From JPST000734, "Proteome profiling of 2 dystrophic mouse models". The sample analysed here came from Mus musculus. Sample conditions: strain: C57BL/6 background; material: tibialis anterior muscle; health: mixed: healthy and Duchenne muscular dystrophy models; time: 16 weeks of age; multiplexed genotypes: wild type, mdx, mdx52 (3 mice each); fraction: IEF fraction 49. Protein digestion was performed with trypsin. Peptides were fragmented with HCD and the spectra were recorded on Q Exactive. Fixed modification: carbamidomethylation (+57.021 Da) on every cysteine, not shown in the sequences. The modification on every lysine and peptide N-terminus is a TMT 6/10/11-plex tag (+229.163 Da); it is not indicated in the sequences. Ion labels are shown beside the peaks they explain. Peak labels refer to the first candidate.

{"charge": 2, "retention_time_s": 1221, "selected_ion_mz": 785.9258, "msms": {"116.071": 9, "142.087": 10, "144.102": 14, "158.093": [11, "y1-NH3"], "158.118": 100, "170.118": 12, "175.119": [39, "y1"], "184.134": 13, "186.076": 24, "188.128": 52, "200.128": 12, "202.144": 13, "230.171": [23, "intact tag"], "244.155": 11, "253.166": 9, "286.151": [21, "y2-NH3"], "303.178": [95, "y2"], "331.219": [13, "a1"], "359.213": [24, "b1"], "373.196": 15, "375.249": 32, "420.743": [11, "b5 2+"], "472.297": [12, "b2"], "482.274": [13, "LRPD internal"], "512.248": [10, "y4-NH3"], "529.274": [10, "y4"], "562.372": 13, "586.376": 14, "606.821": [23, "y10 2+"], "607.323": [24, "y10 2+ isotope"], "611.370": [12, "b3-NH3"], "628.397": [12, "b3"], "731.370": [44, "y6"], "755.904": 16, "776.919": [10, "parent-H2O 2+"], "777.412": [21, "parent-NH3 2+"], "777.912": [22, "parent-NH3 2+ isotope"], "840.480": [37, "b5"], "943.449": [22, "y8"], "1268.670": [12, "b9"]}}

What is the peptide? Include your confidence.
ELRPDTTPEQR, near certain

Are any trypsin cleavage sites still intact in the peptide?
No.